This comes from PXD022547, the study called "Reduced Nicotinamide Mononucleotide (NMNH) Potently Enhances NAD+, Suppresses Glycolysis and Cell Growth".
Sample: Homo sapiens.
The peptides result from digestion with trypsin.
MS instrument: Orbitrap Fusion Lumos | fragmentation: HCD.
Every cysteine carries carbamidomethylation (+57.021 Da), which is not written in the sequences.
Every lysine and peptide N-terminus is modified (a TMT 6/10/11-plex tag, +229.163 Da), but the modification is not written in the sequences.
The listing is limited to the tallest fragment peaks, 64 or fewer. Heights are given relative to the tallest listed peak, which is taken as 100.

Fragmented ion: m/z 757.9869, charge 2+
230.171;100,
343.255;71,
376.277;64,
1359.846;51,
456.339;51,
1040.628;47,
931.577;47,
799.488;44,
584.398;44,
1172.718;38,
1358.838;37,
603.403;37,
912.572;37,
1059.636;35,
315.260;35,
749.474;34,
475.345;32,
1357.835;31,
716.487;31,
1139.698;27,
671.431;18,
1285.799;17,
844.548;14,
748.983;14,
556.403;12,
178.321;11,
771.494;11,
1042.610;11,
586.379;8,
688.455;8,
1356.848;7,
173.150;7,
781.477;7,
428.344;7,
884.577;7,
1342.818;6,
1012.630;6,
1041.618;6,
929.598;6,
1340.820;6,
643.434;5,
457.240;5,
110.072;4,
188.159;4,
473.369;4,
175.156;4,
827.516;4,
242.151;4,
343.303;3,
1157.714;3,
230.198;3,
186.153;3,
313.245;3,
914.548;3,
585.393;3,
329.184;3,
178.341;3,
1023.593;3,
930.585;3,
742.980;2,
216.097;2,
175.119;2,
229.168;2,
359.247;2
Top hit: LLQSQLQVK
How sure: almost certain
Mass error: -0.3 ppm | Share of listed intensity explained: 80% | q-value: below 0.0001 | Precursor neutral mass: 1513.959 Da | Residues whose order the peaks leave open: none
Fragment assignments: 376.277 is y1, 475.345 is y2, 603.403 is y3, 716.487 is y4, 844.548 is y5, 931.577 is y6, 1059.636 is y7, 1172.718 is y8, 343.255 is b1, 456.339 is b2, 584.398 is b3, 671.431 is b4, 799.488 is b5, 912.572 is b6, 1040.628 is b7, 1139.698 is b8, 359.247 is y1-NH3, 585.393 is y3-H2O, 586.379 is y3-NH3, 827.516 is y5-NH3, 914.548 is y6-NH3, 1041.618 is y7-H2O, 1042.610 is y7-NH3, 781.477 is b5-H2O, 315.260 is a1, 428.344 is a2, 556.403 is a3, 643.434 is a4, 771.494 is a5, 884.577 is a6, 1012.630 is a7, 748.983 is p-H2O^2, 749.474 is p-NH3^2, 216.097 is QS internal, 242.151 is LQ internal, 329.184 is LQS internal, 457.240 is LQSQ internal, 230.171 is intact tag